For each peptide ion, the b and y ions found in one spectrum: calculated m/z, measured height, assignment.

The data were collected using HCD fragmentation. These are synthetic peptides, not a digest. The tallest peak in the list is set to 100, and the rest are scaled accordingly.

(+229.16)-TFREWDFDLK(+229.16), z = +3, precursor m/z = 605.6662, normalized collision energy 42
317.70	21	b3++
331.22	20	b1
376.28	63	y1
382.22	11	b4++
475.26	8	b5++
478.29	19	b2
489.36	100	y2
532.77	82	b6++
604.39	36	y3
606.31	11	b7++
634.39	4	b3
663.82	70	b8++
720.36	6	b9++
742.89	3	y9++
751.46	41	y4
763.43	3	b4
866.48	18	y5
949.51	2	b5
1052.56	10	y6
1064.54	18	b6
1181.60	4	y7
1211.60	2	b7
1326.63	19	b8
1439.72	2	b9

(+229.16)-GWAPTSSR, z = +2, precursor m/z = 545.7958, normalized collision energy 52
175.12	74	y1
262.15	16	y2
287.19	100	b1
349.18	10	y3
450.23	4	y4
473.27	95	b2
544.31	75	b3
547.28	16	y5
618.32	6	y6
641.36	2	b4
742.41	1	b5
804.40	2	y7

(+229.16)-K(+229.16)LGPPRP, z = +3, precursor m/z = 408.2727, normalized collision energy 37
116.07	17	y1
272.17	2	y2
294.22	18	b1++
350.76	8	b2++
369.22	5	y3
379.27	100	b3++
427.80	8	b4++
466.28	6	y4
523.30	11	y5
587.43	2	b1
636.38	12	y6
757.53	2	b3

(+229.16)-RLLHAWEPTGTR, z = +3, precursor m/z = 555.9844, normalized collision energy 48
175.12	75	y1
193.64	38	b1++
250.18	10	b2++
266.15	3	y5++
276.17	7	y2
306.72	8	b3++
333.19	16	y3
375.25	78	b4++
386.27	43	b1
410.77	35	b5++
434.24	23	y4
499.36	15	b2
503.81	13	b6++
531.29	100	y5
568.33	13	b7++
612.44	24	b3
660.33	13	y6
749.50	15	b4
820.54	6	b5
846.41	12	y7
917.45	11	y8

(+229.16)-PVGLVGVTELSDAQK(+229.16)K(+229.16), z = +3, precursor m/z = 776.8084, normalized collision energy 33
376.28	19	y1
426.29	20	b2
431.30	5	y3++
466.82	100	y4++
483.31	9	b3
524.33	8	y5++
567.85	8	y6++
596.40	21	b4
624.39	15	y7++
688.91	4	y8++
695.47	19	b5
733.53	6	y2
739.43	10	y9++
752.49	14	b6
788.97	4	y10++
817.48	21	y11++
851.56	10	b7
861.59	4	y3
867.01	11	y12++
923.56	3	y13++
932.63	6	y4
952.07	12	y14++
977.07	5	b15++
1001.60	3	y15++
1047.66	3	y5
1081.65	6	b9
1134.69	6	y6
1194.73	2	b10
1247.77	2	y7
1396.79	8	b12
1477.86	2	y9
1633.95	1	y11

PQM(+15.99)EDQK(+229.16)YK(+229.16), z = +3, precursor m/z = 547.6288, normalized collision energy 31
226.12	52	b2
373.15	9	b3
376.28	14	y1
448.80	21	y3++
502.20	5	b4
512.83	52	y4++
539.34	19	y2
551.77	6	b7++
570.34	32	y5++
617.22	10	b5
633.31	1	b8++
634.87	54	y6++
708.38	100	y7++
772.41	23	y8++

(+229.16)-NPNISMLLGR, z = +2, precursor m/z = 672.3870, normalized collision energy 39
175.12	29	y1
232.14	10	y2
344.21	100	b1
345.22	14	y3
441.27	7	b2
458.31	7	y4
500.78	2	y9++
555.31	18	b3
589.35	6	y5
668.39	12	b4
676.38	16	y6
755.42	20	b5
789.47	8	y7
886.47	28	b6
903.51	6	y8
999.55	14	b7
1000.56	76	y9
1112.63	3	b8

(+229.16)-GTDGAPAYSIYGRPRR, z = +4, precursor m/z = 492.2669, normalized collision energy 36
175.12	40	y1
287.19	2	b1
321.20	1	y5++
331.22	1	y2
388.24	5	b2
389.88	2	y9+++
402.73	4	y6++
428.27	3	y3
445.91	14	y11+++
459.28	5	y7++
502.79	22	y8++
503.27	47	b3
560.29	100	b4
584.32	45	y9++
619.84	51	y10++
631.32	66	b5
668.37	33	y11++
728.38	3	b6
799.41	6	b7

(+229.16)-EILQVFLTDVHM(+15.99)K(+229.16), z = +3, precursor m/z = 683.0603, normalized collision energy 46
330.69	6	y3++
359.21	37	b1
376.28	32	y1
472.30	55	b2
523.31	7	y2
585.38	63	b3
660.37	3	y3
713.44	100	b4
812.51	42	b5
959.58	12	b6
1072.66	2	b7
1288.73	2	b9

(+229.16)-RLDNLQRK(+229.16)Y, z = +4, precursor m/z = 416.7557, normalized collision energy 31
182.08	12	y1
193.64	10	b1++
307.69	100	b3++
348.22	4	y3++
364.72	26	b4++
375.89	12	b7+++
386.27	4	b1
421.26	16	b5++
468.80	26	y5++
485.29	18	b6++
525.82	99	y6++
539.34	27	y2
563.34	3	b7++
583.33	15	y7++
639.87	10	y8++

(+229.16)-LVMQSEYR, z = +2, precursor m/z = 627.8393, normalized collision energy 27
175.12	16	y1
338.18	100	y2
343.25	24	b1
442.32	13	b2
573.36	8	b3
682.32	3	y5
701.42	12	b4
788.45	8	b5
813.36	10	y6
912.42	19	y7
917.50	73	b6
1080.56	14	b7

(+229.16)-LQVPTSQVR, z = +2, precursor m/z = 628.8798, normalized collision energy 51
175.12	46	y1
274.19	7	y2
343.25	62	b1
402.25	4	y3
471.31	100	b2
489.28	5	y4
570.38	29	b3
590.33	2	y5
687.38	9	y6
768.48	2	b5
786.45	1	y7
914.51	1	y8